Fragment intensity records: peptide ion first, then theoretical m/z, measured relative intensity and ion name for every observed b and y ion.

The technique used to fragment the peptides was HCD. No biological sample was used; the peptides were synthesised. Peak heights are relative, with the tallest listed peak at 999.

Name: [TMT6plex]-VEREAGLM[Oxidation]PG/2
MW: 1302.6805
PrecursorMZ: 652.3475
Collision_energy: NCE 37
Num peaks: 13
173.09 999 y2
320.13 50 y3
407.73 30 b5 2+
436.25 100 b6 2+
458.28 90 b2
492.79 270 b7 2+
566.31 210 b8 2+
814.46 20 b5
846.41 20 y8
871.48 60 b6
975.46 20 y9
984.57 120 b7
1131.60 30 b8

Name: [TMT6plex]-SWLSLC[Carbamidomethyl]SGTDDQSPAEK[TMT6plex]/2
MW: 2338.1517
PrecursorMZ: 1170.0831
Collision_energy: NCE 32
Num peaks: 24
317.20 310 b1
376.28 709 y1
503.28 490 b2
505.32 200 y2
576.36 50 y3
616.37 639 b3
673.41 999 y4
703.40 440 b4
760.44 340 y5
816.48 380 b5
888.50 480 y6
976.51 290 b6
1003.53 370 y7
1063.54 140 b7
1118.55 120 y8
1120.57 80 b8
1221.61 50 b9
1276.62 130 y10
1336.64 120 b10
1363.65 150 y11
1451.67 210 b11
1523.68 90 y12
1579.73 80 b12
1723.80 50 y14

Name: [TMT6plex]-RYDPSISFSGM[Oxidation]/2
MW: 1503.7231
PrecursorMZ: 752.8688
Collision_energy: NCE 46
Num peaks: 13
166.05 424 y1
223.07 233 y2
310.11 41 y3
386.27 260 b1
424.73 178 b5 2+
481.27 41 b6 2+
524.78 41 b7 2+
549.33 96 b2
664.36 999 b3
761.41 14 b4
848.45 137 b5
961.53 27 b6
1048.56 27 b7

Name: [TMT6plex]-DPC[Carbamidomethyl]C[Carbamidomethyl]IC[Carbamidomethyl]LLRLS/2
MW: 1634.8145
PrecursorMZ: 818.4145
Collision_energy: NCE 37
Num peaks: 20
219.13 30 y2
345.20 999 b1
375.24 50 y3
442.25 10 b2
488.32 30 y4
601.40 30 y5
602.28 60 b3
646.32 50 y10 2+
709.35 290 b9 2+
761.43 60 y6
762.31 120 b4
765.89 60 b10 2+
874.52 40 y7
875.40 130 b5
1034.55 50 y8
1035.43 80 b6
1148.51 60 b7
1194.58 40 y9
1261.59 30 b8
1291.63 629 y10

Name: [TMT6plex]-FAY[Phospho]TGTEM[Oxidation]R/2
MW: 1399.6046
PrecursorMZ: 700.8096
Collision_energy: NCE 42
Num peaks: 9
175.12 999 y1
322.15 110 y2
377.24 609 b1
448.28 460 b2
691.31 220 b3
792.35 90 b4
849.37 120 b5
950.42 40 b6
1079.46 60 b7

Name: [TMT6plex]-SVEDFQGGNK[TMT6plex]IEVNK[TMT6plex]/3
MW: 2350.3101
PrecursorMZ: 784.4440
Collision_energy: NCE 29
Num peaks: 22
376.28 180 y1
416.27 50 b2
490.32 60 y2
545.31 80 b3
589.39 230 y3
594.89 70 y6 2+
660.34 509 b4
680.42 50 y8 2+
708.93 240 y9 2+
718.43 140 y4
760.91 430 b10 2+
772.96 90 y10 2+
817.45 320 b11 2+
831.51 150 y5
846.50 999 y11 2+
881.97 310 b12 2+
904.01 270 y12 2+
931.51 190 b13 2+
935.47 130 b6
968.53 200 y13 2+
988.53 150 b14 2+
1018.06 170 y14 2+

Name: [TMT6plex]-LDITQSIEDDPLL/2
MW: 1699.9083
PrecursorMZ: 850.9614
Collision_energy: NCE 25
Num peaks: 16
245.19 60 y2
342.24 849 y3
457.27 80 y4
458.28 50 b2
571.37 110 b3
572.29 20 y5
672.41 110 b4
701.34 50 y6
800.47 260 b5
814.42 20 y7
887.50 210 b6
901.45 10 y8
1000.59 320 b7
1129.63 190 b8
1244.66 190 b9
1359.68 999 b10

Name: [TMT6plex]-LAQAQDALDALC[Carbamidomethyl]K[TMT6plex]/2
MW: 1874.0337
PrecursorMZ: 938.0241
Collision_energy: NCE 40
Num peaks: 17
343.25 999 b1
376.28 300 y1
414.29 350 b2
536.31 230 y2
542.35 330 b3
613.39 140 b4
649.39 90 y3
720.43 170 y4
741.45 60 b5
835.45 60 y5
856.47 200 b6
927.51 60 b7
948.54 30 y6
1019.58 30 y7
1040.59 20 b8
1155.62 60 b9
1226.66 20 b10

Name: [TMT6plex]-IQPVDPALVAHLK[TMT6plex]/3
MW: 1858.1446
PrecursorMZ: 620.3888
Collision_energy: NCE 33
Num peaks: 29
313.71 549 y3 2+
343.25 130 b1
349.23 350 y4 2+
376.28 649 y1
398.77 180 y5 2+
455.31 110 y6 2+
471.31 390 b2
489.36 819 y2
490.83 30 y7 2+
539.35 629 y8 2+
568.37 20 b3
596.87 20 y9 2+
626.42 869 y3
667.43 180 b4
685.90 130 b11 2+
694.93 110 y11 2+
697.46 649 y4
742.45 50 b12 2+
758.96 20 y12 2+
782.46 999 b5
796.52 240 y5
879.51 10 b6
909.61 70 y6
950.55 559 b7
980.65 30 y7
1063.63 300 b8
1077.70 40 y8
1162.70 110 b9
1233.74 190 b10

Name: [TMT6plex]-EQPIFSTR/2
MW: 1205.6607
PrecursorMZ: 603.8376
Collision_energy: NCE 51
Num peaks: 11
175.12 430 y1
276.17 110 y2
359.21 649 b1
363.20 60 y3
487.27 999 b2
510.27 60 y4
584.32 150 b3
623.35 20 y5
697.41 60 b4
720.40 50 y6
848.46 10 y7

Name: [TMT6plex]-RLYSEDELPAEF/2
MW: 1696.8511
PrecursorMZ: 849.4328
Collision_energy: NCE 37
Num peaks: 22
166.09 120 y1
295.13 60 y2
366.17 40 y3
386.27 70 b1
463.22 210 y4
497.26 879 b6 2+
499.36 20 b2
561.79 809 b7 2+
576.30 10 y5
618.33 400 b8 2+
662.42 20 b3
666.85 180 b9 2+
702.37 140 b10 2+
749.45 20 b4
766.89 70 b11 2+
878.49 90 b5
993.52 859 b6
1122.56 999 b7
1235.65 370 b8
1332.70 20 b9
1403.74 40 b10
1532.78 20 b11

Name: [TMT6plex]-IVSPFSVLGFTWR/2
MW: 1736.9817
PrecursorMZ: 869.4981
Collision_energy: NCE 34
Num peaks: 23
175.12 260 y1
343.25 999 b1
361.20 70 y2
442.32 659 b2
462.25 50 y3
529.35 519 b3
605.32 20 y10 2+
609.31 30 y4
666.34 110 y5
773.48 90 b5
779.42 100 y6
878.49 60 y7
959.58 190 b7
965.52 90 y8
1072.66 130 b8
1112.59 70 y9
1129.68 120 b9
1209.64 599 y10
1276.75 70 b10
1296.67 619 y11
1377.80 70 b11
1395.74 749 y12
1563.88 50 b12